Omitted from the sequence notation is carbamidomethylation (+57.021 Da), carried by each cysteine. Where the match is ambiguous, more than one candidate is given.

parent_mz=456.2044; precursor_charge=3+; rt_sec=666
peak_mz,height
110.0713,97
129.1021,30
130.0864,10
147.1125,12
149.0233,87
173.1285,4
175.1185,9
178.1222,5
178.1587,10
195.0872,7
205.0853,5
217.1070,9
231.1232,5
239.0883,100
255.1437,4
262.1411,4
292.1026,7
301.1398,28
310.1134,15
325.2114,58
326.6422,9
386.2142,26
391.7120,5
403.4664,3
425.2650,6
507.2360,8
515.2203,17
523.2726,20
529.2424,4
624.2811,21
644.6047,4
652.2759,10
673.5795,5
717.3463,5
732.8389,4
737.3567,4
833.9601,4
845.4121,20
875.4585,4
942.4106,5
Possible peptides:
- DGHPDGAGHHGGPR (0.90)
Monoisotopic mass: 1365.5923 Da | Precursor mass error: -0.6 ppm | Matched intensity: 31% | Taxon: Schistosoma mansoni | Residues whose order the peaks leave open: D1-H3, P4-D5, G6-A7, G8-H9, G11-P13
Peak annotations: 110.0713 imm(H), 386.2142 y4, 845.4121 y9, 523.2726 y5, 310.1134 b3, 175.1185 y1, 292.1026 b3-H2O, 717.3463 y7, 262.1411 y5^2, 255.1437 y2-NH3, 529.2424 y11^2

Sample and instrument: The material is from Schistosoma mansoni. Conditions of this sample: material: male head; time: adult, 45 days after mouse infection; sex: male. Digest: trypsin.